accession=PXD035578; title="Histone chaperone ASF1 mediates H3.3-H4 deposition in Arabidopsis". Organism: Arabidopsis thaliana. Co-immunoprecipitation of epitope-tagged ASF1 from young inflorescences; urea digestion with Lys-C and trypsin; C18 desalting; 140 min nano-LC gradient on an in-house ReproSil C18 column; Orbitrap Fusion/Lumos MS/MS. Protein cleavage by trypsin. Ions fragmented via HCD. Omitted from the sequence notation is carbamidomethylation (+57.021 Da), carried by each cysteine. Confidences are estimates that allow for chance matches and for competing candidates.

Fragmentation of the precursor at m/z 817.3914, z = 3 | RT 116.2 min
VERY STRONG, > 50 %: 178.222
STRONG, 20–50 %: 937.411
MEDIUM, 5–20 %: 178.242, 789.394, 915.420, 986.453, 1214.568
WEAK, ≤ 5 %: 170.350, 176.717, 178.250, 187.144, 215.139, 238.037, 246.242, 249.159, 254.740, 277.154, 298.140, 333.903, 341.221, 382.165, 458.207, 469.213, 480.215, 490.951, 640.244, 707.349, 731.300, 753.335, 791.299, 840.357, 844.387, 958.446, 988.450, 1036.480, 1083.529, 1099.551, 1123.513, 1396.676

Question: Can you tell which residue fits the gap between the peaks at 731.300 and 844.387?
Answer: The step is 113.087; leucine or isoleucine (L/I) has residue mass 113.084 and matches it.

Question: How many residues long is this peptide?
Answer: It has 22 residues.

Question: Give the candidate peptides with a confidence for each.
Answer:
1. YLSHDDLAALDLSVPSLCSMDK, very high

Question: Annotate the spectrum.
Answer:
* 249.16 = a_2
* 277.15 = b_2
* 458.21 = int PSLC
* 469.21 = y_8++
* 480.22 = y_4
* 640.24 = y_5
* 731.30 = b_6
* 753.34 = y_6
* 840.36 = y_7
* 844.39 = b_7
* 915.42 = b_8
* 937.41 = y_8
* 986.45 = b_9
* 1036.48 = y_9
* 1099.55 = b_10
* 1123.51 = y_10
* 1214.57 = b_11
* 1396.68 = b_13-H2O

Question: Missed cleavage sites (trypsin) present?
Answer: The peptide contains none.

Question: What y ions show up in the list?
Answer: y4, y5, y6, y7, y8, y9 and y10.